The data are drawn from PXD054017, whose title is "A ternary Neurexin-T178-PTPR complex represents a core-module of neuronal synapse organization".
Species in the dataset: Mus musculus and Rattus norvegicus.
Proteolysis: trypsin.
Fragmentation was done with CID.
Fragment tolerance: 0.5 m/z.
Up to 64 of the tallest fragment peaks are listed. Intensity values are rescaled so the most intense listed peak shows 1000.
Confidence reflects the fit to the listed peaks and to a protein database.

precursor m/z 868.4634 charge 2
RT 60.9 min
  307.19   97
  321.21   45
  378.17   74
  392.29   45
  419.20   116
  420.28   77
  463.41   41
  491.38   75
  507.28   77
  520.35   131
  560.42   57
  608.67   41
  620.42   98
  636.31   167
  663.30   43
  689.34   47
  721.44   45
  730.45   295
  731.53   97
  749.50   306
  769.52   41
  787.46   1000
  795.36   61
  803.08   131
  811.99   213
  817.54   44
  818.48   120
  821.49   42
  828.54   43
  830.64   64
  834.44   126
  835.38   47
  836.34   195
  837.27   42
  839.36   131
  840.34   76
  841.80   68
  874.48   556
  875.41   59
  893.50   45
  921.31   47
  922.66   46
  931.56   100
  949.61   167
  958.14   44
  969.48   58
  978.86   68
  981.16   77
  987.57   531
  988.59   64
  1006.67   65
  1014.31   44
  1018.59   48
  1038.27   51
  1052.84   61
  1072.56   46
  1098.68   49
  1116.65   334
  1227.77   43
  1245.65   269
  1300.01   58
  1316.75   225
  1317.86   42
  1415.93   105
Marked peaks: no assignments
Proposed peptide: no peptide assigned
Observed mass: 1734.912 Da